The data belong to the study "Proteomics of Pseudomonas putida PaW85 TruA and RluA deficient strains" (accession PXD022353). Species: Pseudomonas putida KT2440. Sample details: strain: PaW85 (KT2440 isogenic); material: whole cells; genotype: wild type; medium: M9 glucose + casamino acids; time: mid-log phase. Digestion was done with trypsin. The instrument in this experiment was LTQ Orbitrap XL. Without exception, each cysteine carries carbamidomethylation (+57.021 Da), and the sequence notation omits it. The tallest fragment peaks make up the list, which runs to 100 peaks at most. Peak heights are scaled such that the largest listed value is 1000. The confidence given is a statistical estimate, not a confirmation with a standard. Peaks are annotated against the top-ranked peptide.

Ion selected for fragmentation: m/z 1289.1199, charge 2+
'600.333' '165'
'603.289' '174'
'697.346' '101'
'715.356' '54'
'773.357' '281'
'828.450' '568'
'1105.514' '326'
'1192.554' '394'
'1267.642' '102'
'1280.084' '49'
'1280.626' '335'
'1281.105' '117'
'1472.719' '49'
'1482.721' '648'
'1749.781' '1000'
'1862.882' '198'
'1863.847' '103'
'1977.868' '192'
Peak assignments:
600.333,b5
697.346,b6-18
715.356,b6
773.357,y6
828.450,b7
1105.514,y9
1280.626,parent-17^2
1472.719,b13
1749.781,y15
1862.882,y16
1977.868,y17
Candidate peptides: {"KVDEKDLPTTVMDFANPEWEGR": "60%", "none of these": "40%"}
Neutral mass: 2576.225 Da